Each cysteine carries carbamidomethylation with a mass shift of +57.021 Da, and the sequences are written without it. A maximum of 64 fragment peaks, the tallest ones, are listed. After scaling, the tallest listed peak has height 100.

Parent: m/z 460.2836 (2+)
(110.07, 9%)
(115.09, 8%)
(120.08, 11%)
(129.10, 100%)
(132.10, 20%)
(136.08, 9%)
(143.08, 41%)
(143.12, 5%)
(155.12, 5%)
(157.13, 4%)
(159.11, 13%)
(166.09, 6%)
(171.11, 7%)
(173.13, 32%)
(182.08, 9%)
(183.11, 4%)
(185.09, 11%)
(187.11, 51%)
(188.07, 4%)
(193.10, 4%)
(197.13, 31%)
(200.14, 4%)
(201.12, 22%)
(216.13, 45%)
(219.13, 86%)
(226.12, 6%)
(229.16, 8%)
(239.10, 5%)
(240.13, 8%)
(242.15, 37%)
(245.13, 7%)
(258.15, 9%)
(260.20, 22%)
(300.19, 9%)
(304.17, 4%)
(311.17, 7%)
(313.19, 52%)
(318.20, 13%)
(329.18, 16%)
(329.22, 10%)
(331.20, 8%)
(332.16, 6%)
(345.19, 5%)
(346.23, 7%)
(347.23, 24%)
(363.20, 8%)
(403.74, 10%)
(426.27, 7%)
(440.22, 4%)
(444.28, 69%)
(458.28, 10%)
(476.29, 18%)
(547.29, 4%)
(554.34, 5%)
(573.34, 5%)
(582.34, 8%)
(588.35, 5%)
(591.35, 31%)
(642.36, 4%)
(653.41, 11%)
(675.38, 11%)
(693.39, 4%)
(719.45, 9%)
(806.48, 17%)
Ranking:
  LSKFPSKL, 0.99
Modified residues: none
Molecular formula: C44H74N10O11
Theoretical neutral mass: 918.5539 Da
Intensity explained: 38%
Bond coverage: 7 of 7
Protein match: Alanine--glyoxylate aminotransferase 2, mitochondrial (CELE_T09B4.8, O02158)
Species: Caenorhabditis elegans
Peak identities:
y1	132.10
y2	260.20
y3	347.23
y4	444.28
y5	591.35
y6	719.45
y7	806.48
y7²⁺	403.74
b2	201.12
b3	329.22
b4	476.29
b5	573.34
y4-H2O	426.27
b2-H2O	183.11
b4-H2O	458.28
b6-H2O	642.36
a2	173.13
int(PSK)	313.19
int(FPS)	332.16
int(SKF-H2O)	345.19
int(SKF)	363.20
imm(F)	120.08

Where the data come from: Sample origin: Caenorhabditis elegans. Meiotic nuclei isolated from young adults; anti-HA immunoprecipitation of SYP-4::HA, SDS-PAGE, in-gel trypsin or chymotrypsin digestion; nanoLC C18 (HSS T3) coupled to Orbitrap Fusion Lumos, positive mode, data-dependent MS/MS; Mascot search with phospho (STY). The sample: strain: syp-4::ha(ie29); gfp::cosa-1(meIs8); genotype: HA-tagged SYP-4, GFP-tagged COSA-1; material: meiotic nuclei from germline; time: young adult (48 hours after L1); medium: peptone-enriched nematode growth medium with E. coli OP50; treatment: bait: anti-HA antibody (SYP-4::HA); extract: anti-HA immunoprecipitation, in-gel digestion. The proteins were cleaved with chymotrypsin.